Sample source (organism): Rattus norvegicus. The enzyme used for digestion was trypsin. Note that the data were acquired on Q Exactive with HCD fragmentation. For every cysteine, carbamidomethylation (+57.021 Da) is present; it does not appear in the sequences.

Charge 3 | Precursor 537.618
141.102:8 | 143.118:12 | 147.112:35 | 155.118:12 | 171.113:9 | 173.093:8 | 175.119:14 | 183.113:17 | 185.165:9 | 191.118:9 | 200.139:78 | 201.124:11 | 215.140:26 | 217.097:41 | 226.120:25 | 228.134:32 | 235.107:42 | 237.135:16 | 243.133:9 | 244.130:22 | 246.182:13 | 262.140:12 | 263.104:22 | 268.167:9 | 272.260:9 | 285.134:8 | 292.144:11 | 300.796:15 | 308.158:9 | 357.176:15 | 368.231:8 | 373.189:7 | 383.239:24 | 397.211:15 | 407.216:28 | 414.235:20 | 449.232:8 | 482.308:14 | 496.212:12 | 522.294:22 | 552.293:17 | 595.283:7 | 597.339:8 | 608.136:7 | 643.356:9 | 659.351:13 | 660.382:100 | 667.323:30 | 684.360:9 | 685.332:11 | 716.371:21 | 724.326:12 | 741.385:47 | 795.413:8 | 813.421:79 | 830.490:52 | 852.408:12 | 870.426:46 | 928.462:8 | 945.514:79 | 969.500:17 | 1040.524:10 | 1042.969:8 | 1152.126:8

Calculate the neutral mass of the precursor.
1609.832 Da. Working: subtract the proton mass 1.00728 from the m/z, then multiply by 3.

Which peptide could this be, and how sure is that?
NLELTAVEGSDVHVK
Confidence: very high, 99%

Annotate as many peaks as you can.
  147.112 y1
  200.139 a2
  228.134 b2
  246.182 y2
  357.176 b3
  383.239 y3
  482.308 y4
  597.339 y5
  684.360 y6
  741.385 y7
  852.408 y8-H2O
  870.426 y8
  969.500 y9
  1040.524 y10
Probable co-eluting peptide: FDPGHFLDK, 2+, precursor 538.26. Ions: y2 262.140, b2 263.104, y4 522.294, y5 659.351, y6 716.371, y7 813.421